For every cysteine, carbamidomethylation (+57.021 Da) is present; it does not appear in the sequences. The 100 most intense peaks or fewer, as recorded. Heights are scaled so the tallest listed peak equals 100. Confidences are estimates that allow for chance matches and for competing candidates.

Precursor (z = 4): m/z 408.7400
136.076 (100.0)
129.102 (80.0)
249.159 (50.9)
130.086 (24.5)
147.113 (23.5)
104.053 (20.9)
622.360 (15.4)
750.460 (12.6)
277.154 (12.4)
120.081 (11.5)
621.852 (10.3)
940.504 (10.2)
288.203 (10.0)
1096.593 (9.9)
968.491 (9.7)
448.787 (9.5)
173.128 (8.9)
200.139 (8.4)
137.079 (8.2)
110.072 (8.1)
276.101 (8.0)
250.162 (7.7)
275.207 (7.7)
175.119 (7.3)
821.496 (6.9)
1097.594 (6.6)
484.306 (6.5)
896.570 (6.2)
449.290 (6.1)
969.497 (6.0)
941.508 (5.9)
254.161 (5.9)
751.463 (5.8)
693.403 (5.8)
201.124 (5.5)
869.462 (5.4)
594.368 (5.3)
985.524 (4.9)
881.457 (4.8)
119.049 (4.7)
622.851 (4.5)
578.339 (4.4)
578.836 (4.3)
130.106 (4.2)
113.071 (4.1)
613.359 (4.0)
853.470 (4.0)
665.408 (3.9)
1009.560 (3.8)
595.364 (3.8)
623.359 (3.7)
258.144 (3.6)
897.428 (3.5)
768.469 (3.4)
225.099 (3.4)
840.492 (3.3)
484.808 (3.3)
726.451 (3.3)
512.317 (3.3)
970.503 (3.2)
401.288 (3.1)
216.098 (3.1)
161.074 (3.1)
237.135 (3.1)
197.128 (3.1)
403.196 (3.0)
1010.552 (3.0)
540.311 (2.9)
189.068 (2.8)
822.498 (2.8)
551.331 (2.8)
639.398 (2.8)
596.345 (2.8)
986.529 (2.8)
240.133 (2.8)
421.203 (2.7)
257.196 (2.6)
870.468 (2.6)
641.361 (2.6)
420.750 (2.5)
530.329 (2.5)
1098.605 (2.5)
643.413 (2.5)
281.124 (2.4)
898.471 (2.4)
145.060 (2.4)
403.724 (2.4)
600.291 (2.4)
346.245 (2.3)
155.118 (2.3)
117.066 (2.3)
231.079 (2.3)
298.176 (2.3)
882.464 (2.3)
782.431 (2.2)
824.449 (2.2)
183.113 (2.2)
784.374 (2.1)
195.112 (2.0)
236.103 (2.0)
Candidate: IYISGMAPRPSLAKK
Assignment confidence: probable
Chemical formula: C74H126N20O19S | Monoisotopic mass: 1630.9229 Da | Mass error: +4.9 ppm | Matched intensity: 62% | Source protein: Vitronectin (VTN, P04004) | Observed mass: 1630.931 Da | Residues the ladder does not order: I1-Y2, G5-M6, P8-R9, P10-L12
Ions assigned: 136.076 is immonium Y, 129.102 is y1-18, 249.159 is a2, 130.086 is y1-17, 147.113 is y1, 104.053 is immonium M, 277.154 is b2, 621.852 is y12^2, 448.787 is y8^2, 173.128 is int(IS-28), 200.139 is int(AK), 137.079 is immonium Y 13C, 276.101 is int(SGM), 250.162 is a2 13C, 275.207 is y2, 484.306 is y9^2, 896.570 is y8, 449.290 is y8^2 13C, 254.161 is int(PR), 201.124 is int(IS), 578.339 is y11^2, 578.836 is y11^2 13C, 130.106 is y1-18 13C, 258.144 is int(ISG), 484.808 is y9^2 13C, 161.074 is int(GM-28), 189.068 is int(GM), 551.331 is int(PRPSL), 240.133 is int(ISG-18), 257.196 is y2-18, 643.413 is y6, 145.060 is int(SG), 346.245 is y3, 117.066 is int(SG-28), 298.176 is int(PSL), 183.113 is int(IS-18)

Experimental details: Source species: Homo sapiens. Experimental condition: material: peripheral blood mononuclear cell culture supernatant; treatment: untreated control; extract: secreted proteins; method: Q Exactive shotgun proteomics. Enzyme used for proteolysis: trypsin. The spectra were recorded with HCD fragmentation.